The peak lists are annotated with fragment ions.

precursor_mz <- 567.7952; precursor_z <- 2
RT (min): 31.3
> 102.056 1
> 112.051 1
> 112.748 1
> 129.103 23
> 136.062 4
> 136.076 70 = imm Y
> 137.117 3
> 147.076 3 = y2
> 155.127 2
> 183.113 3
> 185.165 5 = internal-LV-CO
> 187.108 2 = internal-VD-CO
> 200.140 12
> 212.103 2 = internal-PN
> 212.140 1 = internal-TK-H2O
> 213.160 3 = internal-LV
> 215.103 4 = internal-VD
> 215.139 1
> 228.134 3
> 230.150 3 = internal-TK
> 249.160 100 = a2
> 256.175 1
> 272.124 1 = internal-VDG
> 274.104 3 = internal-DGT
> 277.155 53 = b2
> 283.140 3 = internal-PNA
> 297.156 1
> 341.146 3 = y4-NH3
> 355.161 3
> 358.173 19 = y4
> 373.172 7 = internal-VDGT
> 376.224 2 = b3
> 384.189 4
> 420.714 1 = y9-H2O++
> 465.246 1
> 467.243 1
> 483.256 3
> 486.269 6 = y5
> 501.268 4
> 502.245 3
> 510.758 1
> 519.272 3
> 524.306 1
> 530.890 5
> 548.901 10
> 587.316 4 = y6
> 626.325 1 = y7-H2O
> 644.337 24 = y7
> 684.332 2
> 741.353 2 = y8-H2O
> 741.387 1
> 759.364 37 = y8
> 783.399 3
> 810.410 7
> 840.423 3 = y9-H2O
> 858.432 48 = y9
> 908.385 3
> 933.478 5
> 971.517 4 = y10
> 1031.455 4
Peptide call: YLVDGTKPNAG 99%
Modifications: none | Mass error: +3.7 ppm | Protein match: Protein AATF (AATF, Q9NY61) | Residues: 305-315 | Precursor neutral mass: 1133.576 Da | Order not fixed by the main ion series: P8-N9, A10-G11

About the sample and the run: The origin of the sample is Homo sapiens. Experimental condition: strain: SH-SY5Y; material: cells; genotype: tetracycline-inducible TrkA expression, induced; treatment: NGF with and without cycloheximide, unstimulated control (SILAC mix); method: Q Exactive, triple SILAC labelling; extract: phosphopeptides, SCX fractionation and TiO2 enrichment; silac time points: 0 min, 120 min, 120 min with cycloheximide; fraction: SCX S01. Precursors were fragmented using HCD.